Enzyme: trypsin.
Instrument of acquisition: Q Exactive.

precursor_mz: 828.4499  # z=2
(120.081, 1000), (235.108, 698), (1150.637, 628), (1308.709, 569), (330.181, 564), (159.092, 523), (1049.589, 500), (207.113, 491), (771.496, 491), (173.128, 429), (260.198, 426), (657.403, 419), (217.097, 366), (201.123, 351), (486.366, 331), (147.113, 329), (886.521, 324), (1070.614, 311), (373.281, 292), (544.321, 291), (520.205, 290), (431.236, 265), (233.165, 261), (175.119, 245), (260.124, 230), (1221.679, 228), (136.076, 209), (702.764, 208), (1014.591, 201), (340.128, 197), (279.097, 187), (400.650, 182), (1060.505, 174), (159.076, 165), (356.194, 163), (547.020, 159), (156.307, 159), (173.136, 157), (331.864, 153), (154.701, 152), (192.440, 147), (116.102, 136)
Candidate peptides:
* FSISATYDLGDILLK (prob. 99%)
Modifications: none | Monoisotopic mass: 1654.8818 Da | Precursor mass error: +2.1 ppm | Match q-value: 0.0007 | Observed mass: 1654.885 Da | Order not shown by the fragments: F1-S2, L9-D11
Ion assignments:
(120.081, 1000) imm. F, (235.108, 698) b2, (1150.637, 628) y10, (1308.709, 569) y12, (330.181, 564) b3-H2O, (159.092, 523) ?, (1049.589, 500) y9, (207.113, 491) a2, (771.496, 491) y7, (173.128, 429) SI-CO internal, (260.198, 426) y2, (657.403, 419) ?, (217.097, 366) b2-H2O, (201.123, 351) SI internal, (486.366, 331) y4, (147.113, 329) y1, (886.521, 324) y8, (1070.614, 311) ?, (373.281, 292) y3, (544.321, 291) ?, (520.205, 290) ?, (431.236, 265) ?, (233.165, 261) ?, (175.119, 245) ?, (260.124, 230) SAT internal, (1221.679, 228) y11, (136.076, 209) imm. Y, (702.764, 208) ?, (1014.591, 201) ?, (340.128, 197) ?, (279.097, 187) YD internal, (400.650, 182) ?, (1060.505, 174) ?, (159.076, 165) SA internal, (356.194, 163) ?, (547.020, 159) ?, (156.307, 159) ?, (173.136, 157) ?, (331.864, 153) ?, (154.701, 152) ?, (192.440, 147) ?, (116.102, 136) ?